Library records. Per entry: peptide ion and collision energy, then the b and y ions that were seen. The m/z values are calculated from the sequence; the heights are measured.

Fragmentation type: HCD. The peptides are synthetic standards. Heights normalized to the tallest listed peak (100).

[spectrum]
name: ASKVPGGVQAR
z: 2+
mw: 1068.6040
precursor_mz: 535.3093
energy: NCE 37
#m/z;height;Ion
783.447;9;y8
684.379;100;y7
587.326;4;y6
386.240;20;b4
342.693;6;y7²⁺
287.171;8;b3
175.119;4;y1
159.076;1;b2

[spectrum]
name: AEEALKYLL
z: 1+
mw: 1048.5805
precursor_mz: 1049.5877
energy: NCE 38
#m/z;height;Ion
805.409;11;b7
514.251;4;b5
401.167;38;b4
330.130;79;b3
201.087;100;b2

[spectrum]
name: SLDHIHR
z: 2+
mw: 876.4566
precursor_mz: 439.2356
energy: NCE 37
#m/z;height;Ion
790.432;2;y6
677.348;63;y5
566.293;8;b5
562.321;82;y4
453.209;22;b4
425.262;66;y3
395.720;5;y6²⁺
339.178;23;y5²⁺
316.150;2;b3
312.178;70;y2
281.664;50;y4²⁺
201.123;25;b2
175.119;100;y1

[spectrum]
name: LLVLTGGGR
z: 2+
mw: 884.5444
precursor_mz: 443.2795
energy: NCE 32
#m/z;height;Ion
772.468;10;y8
659.383;100;y7
560.315;85;y6
447.231;74;y5
346.183;27;y4
326.244;17;b3
289.162;3;y3
227.175;92;b2
175.119;6;y1

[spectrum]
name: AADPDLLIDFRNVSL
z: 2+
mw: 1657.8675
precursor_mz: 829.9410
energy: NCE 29
#m/z;height;Ion
1516.801;4;y13
1440.748;5;b13
1401.774;27;y12
1341.680;4;b12
1304.721;13;y11
1227.637;3;b11
1189.694;21;y10
1076.610;74;y9
963.526;100;y8
924.467;2;b9
850.442;87;y7
809.440;11;b8
764.394;3;b14²⁺
758.904;2;y13²⁺
735.415;65;y6
720.878;5;b13²⁺
701.390;46;y12²⁺
696.356;44;b7
671.344;4;b12²⁺
614.322;1;b11²⁺
588.346;18;y5
583.272;50;b6
470.188;13;b5
432.245;2;y4
355.161;4;b4
318.202;1;y3
258.108;38;b3
219.134;23;y2
143.081;23;b2
132.102;4;y1

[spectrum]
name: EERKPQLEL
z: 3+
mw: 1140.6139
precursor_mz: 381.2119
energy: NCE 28
#m/z;height;Ion
881.484;5;b7
768.400;22;b6
543.289;11;b4
505.767;44;b8²⁺
441.246;39;b7²⁺
415.194;12;b3
384.704;18;b6²⁺
261.145;2;y2
259.092;5;b2
132.102;100;y1

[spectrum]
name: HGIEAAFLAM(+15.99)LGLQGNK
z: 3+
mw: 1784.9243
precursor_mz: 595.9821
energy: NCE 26
#m/z;height;Ion
1340.703;2;b13
1227.619;6;b12
1060.582;8;y10
1057.514;30;b10
947.498;42;y9
910.478;31;b9
876.461;49;y8
839.441;36;b8
763.395;8;b15²⁺
729.425;44;y7
726.357;100;b7
670.855;2;b13²⁺
616.341;87;y6
614.313;19;b12²⁺
604.329;2;y11²⁺
585.802;8;b11²⁺
579.289;39;b6
559.320;12;y5
530.795;11;y10²⁺
529.260;44;b10²⁺
508.251;5;b5
474.253;15;y9²⁺
455.743;68;b9²⁺
446.236;10;y4
438.734;15;y8²⁺
420.224;47;b8²⁺
365.216;5;y7²⁺
363.682;16;b7²⁺
318.177;18;y3
290.148;3;b6²⁺
261.156;9;y2
147.113;8;y1